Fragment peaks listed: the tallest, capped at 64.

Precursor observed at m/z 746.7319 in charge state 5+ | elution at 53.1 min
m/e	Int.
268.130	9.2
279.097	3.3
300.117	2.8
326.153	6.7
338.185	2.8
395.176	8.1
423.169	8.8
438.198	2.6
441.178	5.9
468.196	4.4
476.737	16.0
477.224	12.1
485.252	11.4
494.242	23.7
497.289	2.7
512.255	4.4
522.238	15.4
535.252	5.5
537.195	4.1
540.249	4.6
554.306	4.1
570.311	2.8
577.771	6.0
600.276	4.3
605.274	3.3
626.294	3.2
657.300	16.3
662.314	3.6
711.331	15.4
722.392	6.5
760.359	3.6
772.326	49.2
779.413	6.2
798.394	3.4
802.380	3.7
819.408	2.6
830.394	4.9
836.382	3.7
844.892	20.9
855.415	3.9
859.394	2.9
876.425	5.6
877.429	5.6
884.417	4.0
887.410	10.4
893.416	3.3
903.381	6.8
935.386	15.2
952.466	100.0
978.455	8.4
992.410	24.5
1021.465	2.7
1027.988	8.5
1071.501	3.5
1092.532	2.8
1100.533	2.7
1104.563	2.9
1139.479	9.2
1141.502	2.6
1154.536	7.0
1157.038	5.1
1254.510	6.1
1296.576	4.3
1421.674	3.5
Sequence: GPQGHQGPAGPP[Oxidation]GPP[Oxidation]GPP[Oxidation]GPP[Oxidation]GVSGGGYDFGYDGDFYR, about even, 60% / something unlisted, about even, 40%
Peak annotations:
268.130	int. GPP[Oxidation]
279.097	int. YD
338.185	y2
438.198	int. P[Oxidation]GPP[Oxidation]G
468.196	y7++
477.224	b5
485.252	y3
535.252	int. PP[Oxidation]GPP[Oxidation]G
540.249	b12-H2O++
577.771	b13++
600.276	y4
605.274	b6
626.294	b14++
657.300	y5
711.331	b16++
772.326	y6
830.394	b9
836.382	b19-NH3++
844.892	b19++
884.417	b20-H2O++
887.410	b10
893.416	b20++
935.386	y7
978.455	b22++
992.410	y8
1027.988	b23++
1071.501	b24++
1139.479	y9
1154.536	b13
1157.038	b27++
1254.510	y10
1421.674	b16

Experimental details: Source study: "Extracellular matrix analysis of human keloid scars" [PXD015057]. The biological material was derived from Homo sapiens. Recorded for this sample: material: dermis (de-epithelialized skin); extract: 4 M guanidine hydrochloride (integral ECM fraction). Proteins were digested with trypsin. The mass spectrometer used for acquisition was Q Exactive.